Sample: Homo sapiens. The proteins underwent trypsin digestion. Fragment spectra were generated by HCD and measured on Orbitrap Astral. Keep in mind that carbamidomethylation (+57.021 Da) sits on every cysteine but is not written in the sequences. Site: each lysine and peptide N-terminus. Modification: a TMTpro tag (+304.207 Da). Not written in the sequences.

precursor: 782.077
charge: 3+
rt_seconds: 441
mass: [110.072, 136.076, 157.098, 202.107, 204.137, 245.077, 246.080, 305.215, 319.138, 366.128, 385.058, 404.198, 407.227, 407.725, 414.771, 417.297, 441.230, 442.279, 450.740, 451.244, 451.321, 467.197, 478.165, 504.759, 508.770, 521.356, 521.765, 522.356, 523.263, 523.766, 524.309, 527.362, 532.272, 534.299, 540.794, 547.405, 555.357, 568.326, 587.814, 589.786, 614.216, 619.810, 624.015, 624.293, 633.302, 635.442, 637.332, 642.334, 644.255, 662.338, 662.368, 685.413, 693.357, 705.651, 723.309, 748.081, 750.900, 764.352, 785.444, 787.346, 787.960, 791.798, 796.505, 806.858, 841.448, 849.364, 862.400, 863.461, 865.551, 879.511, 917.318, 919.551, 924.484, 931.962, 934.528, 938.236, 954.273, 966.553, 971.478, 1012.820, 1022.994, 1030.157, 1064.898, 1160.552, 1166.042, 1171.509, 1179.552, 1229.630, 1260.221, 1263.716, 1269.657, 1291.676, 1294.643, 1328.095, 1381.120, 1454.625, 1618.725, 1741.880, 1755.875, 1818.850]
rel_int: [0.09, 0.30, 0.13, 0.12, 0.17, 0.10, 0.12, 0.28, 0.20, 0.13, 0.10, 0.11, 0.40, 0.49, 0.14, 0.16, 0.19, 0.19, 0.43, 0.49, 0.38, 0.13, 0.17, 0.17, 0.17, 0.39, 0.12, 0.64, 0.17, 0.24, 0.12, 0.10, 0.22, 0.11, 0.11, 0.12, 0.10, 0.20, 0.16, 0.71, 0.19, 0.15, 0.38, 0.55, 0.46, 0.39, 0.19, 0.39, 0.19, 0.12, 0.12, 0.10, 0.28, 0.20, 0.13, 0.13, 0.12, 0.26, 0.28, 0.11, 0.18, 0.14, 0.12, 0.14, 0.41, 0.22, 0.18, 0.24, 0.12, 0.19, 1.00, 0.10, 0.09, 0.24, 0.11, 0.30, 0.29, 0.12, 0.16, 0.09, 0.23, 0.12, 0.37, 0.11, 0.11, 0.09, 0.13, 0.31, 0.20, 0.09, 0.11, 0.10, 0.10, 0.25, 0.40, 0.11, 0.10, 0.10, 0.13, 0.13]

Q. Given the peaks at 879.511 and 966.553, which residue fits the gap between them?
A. They sit 87.042 apart, and that matches serine (S) (residue mass 87.032).

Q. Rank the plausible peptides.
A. HLEESYDSLSDELAK, 99%

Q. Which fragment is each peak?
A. 589.786 (b7++) | 522.356 (y2) | 624.293 (b8-H2O++) | 451.244 (b5++ iso1) | 633.302 (b8++) | 450.740 (b5++) | 407.227 (b4++) | 635.442 (y3) | 451.321 (y1) | 136.076 (immonium Y) | 305.215 (cleaved tag) | 532.272 (b6++) | 442.279 (b1) | 879.511 (y5) | 523.263 (b6-H2O++) | 366.128 (internal SYD) | 966.553 (y6) | 1160.552 (b7-H2O) | 527.362 (a2) | 555.357 (b2) | 110.072 (immonium H)